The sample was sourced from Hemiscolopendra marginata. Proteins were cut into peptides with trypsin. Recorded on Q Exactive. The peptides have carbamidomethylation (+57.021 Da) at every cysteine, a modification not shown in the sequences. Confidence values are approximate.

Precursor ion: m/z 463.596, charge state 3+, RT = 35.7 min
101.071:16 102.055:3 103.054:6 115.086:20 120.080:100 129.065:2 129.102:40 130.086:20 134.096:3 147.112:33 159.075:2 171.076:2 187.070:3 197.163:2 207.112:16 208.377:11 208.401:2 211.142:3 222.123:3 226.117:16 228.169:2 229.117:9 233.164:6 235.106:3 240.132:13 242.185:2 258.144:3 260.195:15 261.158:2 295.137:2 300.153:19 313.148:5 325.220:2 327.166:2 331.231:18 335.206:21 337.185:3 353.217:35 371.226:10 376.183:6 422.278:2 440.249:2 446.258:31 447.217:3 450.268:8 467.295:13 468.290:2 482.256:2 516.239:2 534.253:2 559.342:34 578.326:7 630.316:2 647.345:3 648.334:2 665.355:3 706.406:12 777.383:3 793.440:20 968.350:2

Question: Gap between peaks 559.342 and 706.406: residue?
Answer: A difference of 147.064 is observed; it matches phenylalanine (F), residue mass 147.068.

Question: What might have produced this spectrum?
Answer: EKLPQSFLDALK (confidence 90%)

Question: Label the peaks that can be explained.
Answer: 120.080 [Imm-F], 129.102 [y1-H2O], 353.217 [b3-H2O], 559.342 [y5], 147.112 [y1], 446.258 [y4], 793.440 [y7], 130.086 [y1-NH3], 300.153 [internal LDA], 331.231 [y3], 226.117 [internal PQ], 207.112 [internal SF-CO], 101.071 [Imm-Q], 260.195 [y2], 240.132 [b2-H2O], 467.295 [internal KLPQ], 706.406 [y6], 371.226 [b3], 229.117 [internal LD], 450.268 [b4-H2O], 578.326 [b5-H2O], 233.164 [internal FL-CO], 376.183 [internal FLD], 313.148 [internal PQS], 665.355 [b6-H2O], 235.106 [internal SF], 102.055 [a1], 211.142 [internal LP], 187.070 [internal DA], 258.144 [b2], 295.137 [internal PQS-H2O], 261.158 [internal FL], 242.185 [y2-H2O], 159.075 [internal DA-CO]

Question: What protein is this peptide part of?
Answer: SLPTX10 (A0A646QF41), residues 23 to 34.

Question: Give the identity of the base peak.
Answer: m/z: 120.080 | Ion: Imm-F | Description: the immonium ion of phenylalanine